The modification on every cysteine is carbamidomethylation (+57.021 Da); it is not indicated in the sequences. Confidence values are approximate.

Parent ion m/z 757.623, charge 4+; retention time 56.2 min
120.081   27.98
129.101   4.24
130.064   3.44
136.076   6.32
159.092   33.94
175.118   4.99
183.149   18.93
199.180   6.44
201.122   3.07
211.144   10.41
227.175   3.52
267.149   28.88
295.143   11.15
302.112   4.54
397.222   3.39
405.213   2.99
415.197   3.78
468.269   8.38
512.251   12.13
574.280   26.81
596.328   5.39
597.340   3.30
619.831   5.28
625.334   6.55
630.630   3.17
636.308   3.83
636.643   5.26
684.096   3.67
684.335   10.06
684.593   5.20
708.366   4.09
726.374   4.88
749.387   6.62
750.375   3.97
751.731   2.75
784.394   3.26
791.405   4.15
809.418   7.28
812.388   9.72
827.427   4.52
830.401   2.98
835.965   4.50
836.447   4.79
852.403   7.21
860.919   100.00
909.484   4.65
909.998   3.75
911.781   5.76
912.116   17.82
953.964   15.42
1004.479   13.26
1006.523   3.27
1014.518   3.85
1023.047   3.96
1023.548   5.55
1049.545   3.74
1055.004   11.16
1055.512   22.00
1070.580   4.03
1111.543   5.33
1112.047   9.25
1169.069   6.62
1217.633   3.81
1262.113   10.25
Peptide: FFPIWDITTWPGNQRDFFYQGVHR
Estimated confidence: almost certain, 99%
Modified residues: none
Share of listed intensity explained: 76%
Bonds covered: 12 of 23
Order taken from the database: P3-I4, G12-Y19, G21-H23
Fragment ions: 860.92 (y14²⁺), 159.09 (Imm-W), 267.15 (a2), 120.08 (Imm-F), 574.28 (y14³⁺), 1055.51 (y17²⁺ iso1), 183.15 (int. PI-CO), 912.12 (y22³⁺ iso1), 953.96 (y15²⁺), 1004.48 (y16²⁺), 512.25 (int. PIWD), 1055.00 (y17²⁺), 295.14 (b2), 211.14 (int. PI), 1262.11 (y20²⁺), 812.39 (y13²⁺), 1112.05 (y18²⁺ iso1), 468.27 (y4), 852.40 (y14-NH3²⁺), 1169.07 (y19²⁺), 625.33 (int. PIWDI), 136.08 (Imm-Y), 911.78 (y22³⁺), 596.33 (y5), 1111.54 (y18²⁺), 636.64 (y15³⁺ iso1), 175.12 (y1), 302.11 (int. WD), 636.31 (y15³⁺), 415.20 (int. IWD), 397.22 (int. PIW)

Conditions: Sample conditions: run type: standard. Method used for fragmentation: HCD. Material: synthetic peptides.